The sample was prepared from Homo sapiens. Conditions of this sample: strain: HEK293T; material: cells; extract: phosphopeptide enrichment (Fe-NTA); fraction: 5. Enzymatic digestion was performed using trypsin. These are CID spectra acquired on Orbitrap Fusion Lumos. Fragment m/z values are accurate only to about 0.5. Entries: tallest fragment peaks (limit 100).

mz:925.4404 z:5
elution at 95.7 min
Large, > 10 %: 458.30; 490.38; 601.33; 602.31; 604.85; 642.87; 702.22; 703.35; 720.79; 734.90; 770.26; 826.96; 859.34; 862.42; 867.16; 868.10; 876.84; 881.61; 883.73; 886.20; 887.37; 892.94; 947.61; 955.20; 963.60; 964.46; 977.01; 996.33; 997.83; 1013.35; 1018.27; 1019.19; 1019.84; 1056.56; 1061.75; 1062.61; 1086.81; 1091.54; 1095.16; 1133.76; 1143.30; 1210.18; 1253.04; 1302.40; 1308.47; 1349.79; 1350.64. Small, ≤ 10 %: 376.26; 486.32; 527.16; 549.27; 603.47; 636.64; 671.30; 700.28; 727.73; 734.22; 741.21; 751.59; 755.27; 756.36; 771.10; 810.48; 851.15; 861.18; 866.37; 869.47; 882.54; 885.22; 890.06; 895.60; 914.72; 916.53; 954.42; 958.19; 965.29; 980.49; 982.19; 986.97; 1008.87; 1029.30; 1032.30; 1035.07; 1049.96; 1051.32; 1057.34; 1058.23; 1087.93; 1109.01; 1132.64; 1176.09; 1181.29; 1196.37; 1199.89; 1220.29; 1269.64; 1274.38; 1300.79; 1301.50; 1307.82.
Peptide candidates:
#1 [+229.1629]-QNEPGLQTEDVQK[+229.1629]PPLQMDNSVFLDDDS[+79.9663]NQPM[+15.9949]PVSR, probability 65%
#2 [+229.1629]-QNEPGLQTEDVQK[+229.1629]PPLQMDNS[+79.9663]VFLDDDSNQPM[+15.9949]PVSR, probability 15%
#3 [+229.1629]-QNEPGLQTEDVQK[+229.1629]PPLQM[+15.9949]DNSVFLDDDS[+79.9663]NQPMPVSR, probability 15%
Protein: UPF0688 protein C1orf174 (C1orf174, Q8IYL3); Species: Homo sapiens; Measured neutral mass: 4622.166 Da
Peak labels, taking the likeliest candidate: b13²⁺ 963.60 | b6 868.10 | y23²⁺ 1349.79 | b3 601.33 | y6 702.22 | b7 996.33 | y4 458.30 | b3 M+1 602.31 | y9-H3PO4 1013.35 | y6 M+1 703.35 | b17²⁺ 1181.29 | b5 755.27 | y11²⁺ or b10²⁺ 671.30 | y17²⁺ 1008.87